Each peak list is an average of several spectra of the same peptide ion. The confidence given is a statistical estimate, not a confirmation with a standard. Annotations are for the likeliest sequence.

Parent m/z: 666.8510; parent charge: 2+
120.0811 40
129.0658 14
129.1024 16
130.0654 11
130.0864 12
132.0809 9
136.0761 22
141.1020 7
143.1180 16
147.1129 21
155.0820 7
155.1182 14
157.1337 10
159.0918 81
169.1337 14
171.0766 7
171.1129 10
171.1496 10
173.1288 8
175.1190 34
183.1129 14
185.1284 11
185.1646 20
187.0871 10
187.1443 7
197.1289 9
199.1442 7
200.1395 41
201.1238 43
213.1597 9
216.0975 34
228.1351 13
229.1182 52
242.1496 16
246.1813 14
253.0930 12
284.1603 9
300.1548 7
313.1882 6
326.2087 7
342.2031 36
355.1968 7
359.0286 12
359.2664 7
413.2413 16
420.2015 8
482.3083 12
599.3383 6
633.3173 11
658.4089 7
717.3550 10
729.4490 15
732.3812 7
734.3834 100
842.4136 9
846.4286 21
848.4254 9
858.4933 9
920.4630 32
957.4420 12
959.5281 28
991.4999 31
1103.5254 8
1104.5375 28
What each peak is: 136.0761: immonium Y, 155.0820: internal PG, 157.1337: internal IA-CO, 159.0918: immonium W, 175.1190: y1, 185.1284: internal IA, 201.1238: a2, 229.1182: b2, 342.2031: b3, 413.2413: b4, 717.3550: y6-NH3, 734.3834: y6, 920.4630: y7, 991.4999: y8
Top candidate: DIIAWPGYIER
Certainty: 99%
Matched intensity: 42%; Cleavages seen: 5 of 10; Protein: Bifunctional polyhydroxybutyrate synthase / ABC transporter periplasmic binding protein (ydcS, P76108); Taxon: Escherichia coli; Residues whose order the peaks leave open: D1-I2, P6-E10

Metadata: Organism: Escherichia coli. Fragmented by HCD.